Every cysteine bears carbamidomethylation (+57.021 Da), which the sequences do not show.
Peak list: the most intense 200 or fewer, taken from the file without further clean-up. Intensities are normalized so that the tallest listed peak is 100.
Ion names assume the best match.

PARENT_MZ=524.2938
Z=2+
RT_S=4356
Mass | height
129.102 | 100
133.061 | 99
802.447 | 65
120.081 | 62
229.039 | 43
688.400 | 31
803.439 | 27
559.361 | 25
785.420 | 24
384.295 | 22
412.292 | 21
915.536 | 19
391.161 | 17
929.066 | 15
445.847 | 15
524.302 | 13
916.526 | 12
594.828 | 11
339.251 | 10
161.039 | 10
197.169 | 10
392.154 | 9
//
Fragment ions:
y1+ 133.06
b4+ 412.29
b5+ 559.36
b6+ 688.40
b7+ 802.45
b8+ 915.54
b7-NH3+ 785.42
a4+ 384.30
int FEN 391.16
immonium F 120.08
Assignment: KLGIFENLN (confident)
PTMs: none
Calculated mass: 1046.5760 Da
Intensity explained: 58%
Taxon: Homo sapiens
Precursor neutral mass: 1046.573 Da
Stretches of unproven order: K1-I4

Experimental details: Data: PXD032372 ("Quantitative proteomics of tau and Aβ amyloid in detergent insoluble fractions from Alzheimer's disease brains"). Sample source (organism): Homo sapiens. Conditions of this sample: material: frontal cortex; clinical group: Alzheimer's disease. Cleaved with Lys-N. Instrument = Orbitrap Eclipse; fragmentation = HCD.